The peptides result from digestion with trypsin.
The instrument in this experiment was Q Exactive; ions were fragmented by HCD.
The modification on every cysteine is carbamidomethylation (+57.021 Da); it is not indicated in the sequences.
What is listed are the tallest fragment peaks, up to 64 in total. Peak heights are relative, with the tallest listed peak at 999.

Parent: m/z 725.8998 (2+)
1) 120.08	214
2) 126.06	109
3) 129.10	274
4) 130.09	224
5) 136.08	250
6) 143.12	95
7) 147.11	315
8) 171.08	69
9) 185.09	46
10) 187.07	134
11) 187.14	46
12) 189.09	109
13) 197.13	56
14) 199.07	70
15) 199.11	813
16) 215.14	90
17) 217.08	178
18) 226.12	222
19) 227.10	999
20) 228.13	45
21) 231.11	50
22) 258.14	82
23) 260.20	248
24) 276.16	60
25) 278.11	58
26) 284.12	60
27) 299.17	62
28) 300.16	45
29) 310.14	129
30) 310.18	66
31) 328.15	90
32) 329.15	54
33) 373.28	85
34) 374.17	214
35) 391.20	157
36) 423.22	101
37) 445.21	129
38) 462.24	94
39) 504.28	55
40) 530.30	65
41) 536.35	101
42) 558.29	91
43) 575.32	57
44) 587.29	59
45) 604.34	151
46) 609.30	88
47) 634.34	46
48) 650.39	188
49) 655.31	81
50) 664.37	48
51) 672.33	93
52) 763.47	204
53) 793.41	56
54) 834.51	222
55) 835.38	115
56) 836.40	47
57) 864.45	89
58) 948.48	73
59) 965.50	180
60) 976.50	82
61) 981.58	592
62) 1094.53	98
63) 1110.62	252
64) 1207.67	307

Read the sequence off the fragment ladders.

The precursor at m/z 725.8998 with charge 2+ has a neutral mass of 1449.785 Da.

Take water plus a proton (19.018) as the start and read the y series from the C-terminus:
y1 147.11: +128.09 = K
y2 260.20: +113.09 = L/I
y3 373.28: +113.08 = L/I
y5 650.39: +277.11 = maybe N + Y; order not shown
y6 763.47: +113.08 = L/I
y7 834.51: +71.04 = A
y8 981.58: +147.07 = F
y9 1110.62: +129.04 = E
y10 1207.67: +97.05 = P
End of the y ladder to MH+: 243.12 = maybe D + K, or R + S; order not shown

Putting the steps together: [243.12 Da]PEFAL[277.11 Da]LLK. This is not a full sequence. Leu and Ile weigh the same, so both are written L.

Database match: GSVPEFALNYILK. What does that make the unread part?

243.12 Da is GSV, whose residues add up to 243.122.
277.11 Da is NY, whose residues add up to 277.106.
Its calculated mass is 1449.787 Da, and the precursor gives 1449.785.

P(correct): 99%
Fragment assignments: 147.11 -> y(1), 260.20 -> y(2), 373.28 -> y(3), 650.39 -> y(5), 763.47 -> y(6), 834.51 -> y(7), 981.58 -> y(8), 1110.62 -> y(9), 1207.67 -> y(10), 604.34 -> y(10) 2+, 129.10 -> y(1)-H2O, 130.09 -> y(1)-NH3, 226.12 -> b(3)-H2O, 299.17 -> internal ALN, 374.17 -> internal PEF, 391.20 -> internal LNY, 445.21 -> internal PEFA, 462.24 -> internal ALNY, 504.28 -> internal LNYI, 558.29 -> internal PEFAL, 120.08 -> imm. F, 136.08 -> imm. Y